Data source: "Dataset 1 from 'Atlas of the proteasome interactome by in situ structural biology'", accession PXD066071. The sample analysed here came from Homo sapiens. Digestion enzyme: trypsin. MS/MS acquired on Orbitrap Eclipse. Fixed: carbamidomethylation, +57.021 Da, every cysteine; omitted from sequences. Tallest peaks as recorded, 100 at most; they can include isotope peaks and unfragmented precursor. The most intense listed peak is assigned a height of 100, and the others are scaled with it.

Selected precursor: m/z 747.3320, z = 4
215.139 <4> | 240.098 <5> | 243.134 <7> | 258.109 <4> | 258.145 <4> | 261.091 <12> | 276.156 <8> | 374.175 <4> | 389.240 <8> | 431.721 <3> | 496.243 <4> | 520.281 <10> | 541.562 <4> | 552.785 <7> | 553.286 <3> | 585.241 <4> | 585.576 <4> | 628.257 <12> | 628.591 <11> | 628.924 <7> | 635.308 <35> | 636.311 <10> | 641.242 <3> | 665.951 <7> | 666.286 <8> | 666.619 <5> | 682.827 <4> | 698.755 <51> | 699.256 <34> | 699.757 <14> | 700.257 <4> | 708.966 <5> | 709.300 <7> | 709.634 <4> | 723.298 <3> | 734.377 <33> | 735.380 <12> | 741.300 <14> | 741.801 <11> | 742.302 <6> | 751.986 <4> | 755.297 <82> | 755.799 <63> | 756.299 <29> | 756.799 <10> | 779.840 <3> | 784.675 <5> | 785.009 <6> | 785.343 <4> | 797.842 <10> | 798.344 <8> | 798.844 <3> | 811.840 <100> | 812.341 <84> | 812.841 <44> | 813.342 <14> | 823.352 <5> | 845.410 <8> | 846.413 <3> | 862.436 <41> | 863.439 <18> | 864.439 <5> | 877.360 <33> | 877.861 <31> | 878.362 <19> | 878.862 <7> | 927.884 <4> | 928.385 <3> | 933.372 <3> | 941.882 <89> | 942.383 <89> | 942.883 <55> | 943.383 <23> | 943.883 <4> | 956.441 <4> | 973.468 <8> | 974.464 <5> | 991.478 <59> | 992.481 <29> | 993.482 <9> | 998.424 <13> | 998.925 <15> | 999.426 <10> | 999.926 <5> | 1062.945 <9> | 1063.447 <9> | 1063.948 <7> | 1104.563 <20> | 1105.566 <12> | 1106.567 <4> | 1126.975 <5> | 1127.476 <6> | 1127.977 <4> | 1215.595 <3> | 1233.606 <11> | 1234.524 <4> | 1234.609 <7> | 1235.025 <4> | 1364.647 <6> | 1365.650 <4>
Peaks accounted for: 276.156 [y2 +EK], 389.240 [y3 +L], 520.281 [y4 +M], 635.308 [y5 +D], 734.377 [y6 +V], 862.436 [y7 +Q], 431.721 [y7^2+], 991.478 [y8 +E], 496.243 [y8^2+], 1104.563 [y9 +I], 552.785 [y9^2+], 1233.606 [y10 +E], 1364.647 [y11 +M], 682.827 [y11^2+], 641.242 [b11^2+], 698.755 [b12^2+ +D], 755.297 [b13^2+ +L], 811.840 [b14^2+ +L], 541.562 [b14^3+], 877.360 [b15^2+ +M], 585.241 [b15^3+], 941.882 [b16^2+ +E], 628.257 [b16^3+], 998.424 [b17^2+ +I], 665.951 [b17^3+], 1062.945 [b18^2+ +E], 708.966 [b18^3+], 1126.975 [b19^2+ +Q], 784.675 [b20^3+ +V], 258.145 [y2-18], 845.410 [y7-17], 973.468 [y8-18], 1215.595 [y10-18], 933.372 [b16-17^2+], 215.139 [int(EI-28)], 240.098 [int(EQ-18)], 243.134 [int(EI)], 258.109 [int(EQ)], 261.091 [int(ME)], 374.175 [int(LME)], 553.286 [y9^2+ M+1], 585.576 [b15^3+ M+1], 628.591 [b16^3+ M+1], 628.924 [b16^3+ M+2], 636.311 [y5 M+1], 666.286 [b17^3+ M+1], 666.619 [b17^3+ M+2], 699.256 [b12^2+ M+1], 699.757 [b12^2+ M+2], 700.257 [b12^2+ M+3], 709.300 [b18^3+ M+1], 709.634 [b18^3+ M+2], 735.380 [y6 M+1], 755.799 [b13^2+ M+1], 756.299 [b13^2+ M+2], 756.799 [b13^2+ M+3], 785.009 [b20^3+ M+1], 785.343 [b20^3+ M+2], 812.341 [b14^2+ M+1], 812.841 [b14^2+ M+2], 813.342 [b14^2+ M+3], 846.413 [y7-17 M+1], 863.439 [y7 M+1], 864.439 [y7 M+2], 877.861 [b15^2+ M+1], 878.362 [b15^2+ M+2], 878.862 [b15^2+ M+3], 942.383 [b16^2+ M+1], 942.883 [b16^2+ M+2], 943.383 [b16^2+ M+3], 974.464 [y8-18 M+1], 992.481 [y8 M+1], 993.482 [y8 M+2], 998.925 [b17^2+ M+1], 999.426 [b17^2+ M+2], 999.926 [b17^2+ M+3], 1063.447 [b18^2+ M+1], 1063.948 [b18^2+ M+2], 1105.566 [y9 M+1], 1106.567 [y9 M+2], 1127.476 [b19^2+ M+1], 1127.977 [b19^2+ M+2], 1234.609 [y10 M+1], 1365.650 [y11 M+1]
Top candidate: NM[Oxidation]AHNAEHEACDLLMEIEQVDMLEK (99%)
Mods: oxidation on M2 | Chemical formula: C122H196N34O45S4 | Precursor error: +0.4 ppm | Explained intensity: 94% | Cleavages seen: 13 of 24 | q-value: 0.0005 | From protein: 26S proteasome non-ATPase regulatory subunit 2 (PSMD2, Q13200) | Species: Homo sapiens | Observed mass: 2985.299 Da